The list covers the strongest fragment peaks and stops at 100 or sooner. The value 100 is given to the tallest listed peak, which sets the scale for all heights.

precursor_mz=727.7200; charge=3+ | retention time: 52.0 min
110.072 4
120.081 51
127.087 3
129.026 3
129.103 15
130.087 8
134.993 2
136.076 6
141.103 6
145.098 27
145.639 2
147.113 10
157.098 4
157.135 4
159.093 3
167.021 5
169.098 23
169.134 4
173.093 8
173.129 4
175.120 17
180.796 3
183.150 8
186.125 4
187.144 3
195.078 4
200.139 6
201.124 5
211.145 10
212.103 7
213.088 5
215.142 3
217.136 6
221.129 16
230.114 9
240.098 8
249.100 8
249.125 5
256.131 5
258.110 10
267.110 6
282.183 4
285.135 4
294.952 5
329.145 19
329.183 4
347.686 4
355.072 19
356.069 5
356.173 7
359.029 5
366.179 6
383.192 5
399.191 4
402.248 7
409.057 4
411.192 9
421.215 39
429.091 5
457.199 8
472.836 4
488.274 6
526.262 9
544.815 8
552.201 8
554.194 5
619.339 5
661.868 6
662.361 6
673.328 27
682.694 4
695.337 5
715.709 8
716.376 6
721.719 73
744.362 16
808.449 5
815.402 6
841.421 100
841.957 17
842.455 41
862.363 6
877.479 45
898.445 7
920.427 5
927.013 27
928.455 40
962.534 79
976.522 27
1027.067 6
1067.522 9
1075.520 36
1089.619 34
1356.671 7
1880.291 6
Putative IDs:
1) QEAVAGRIPAIFSPAFYTSR: almost certain, 99%
Modifications: none
Molecular formula: C100H153N27O28
Theoretical neutral mass: 2180.1378 Da
Mass error: +0.2 ppm
Species: Homo sapiens
Order taken from the database: G6-I8, P9-I11, Y17-S19
Fragment assignments: Imm-F (120.081) | Imm-Y (136.076) | PA-CO internal (141.103) | PA internal (169.098) | y(1) (175.120) | IP-CO internal (183.150) | IP internal (211.145) | a(2) (230.114) | b(2)-H2O (240.098) | SPA internal (256.131) | b(2) (258.110) | IPA internal (282.183) | b(3) (329.145) | b(7)-H2O²⁺ (347.686) | b(4)-NH3 (411.192) | y(7)²⁺ (421.215) | b(10)-H2O²⁺ (488.274) | y(4) (526.262) | b(11)-H2O²⁺ (544.815) | b(13)-H2O²⁺ (661.868) | b(13)-NH3²⁺ (662.361) | y(5) (673.328) | b(7)-NH3 (695.337) | precursor-H2O³⁺ (721.719) | y(6) (744.362) | y(7) (841.421) | y(15)²⁺ (841.957) | y(16)²⁺ (877.479) | y(17)²⁺ (927.013) | y(8) (928.455) | y(18)²⁺ (962.534) | b(10)-NH3 (976.522) | y(19)²⁺ (1027.067) | y(9) (1075.520) | b(11)-NH3 (1089.619) | y(12) (1356.671)

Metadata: In terms of species, the sample is from Homo sapiens. The enzyme used for digestion was trypsin. The experiment used HCD for fragmentation.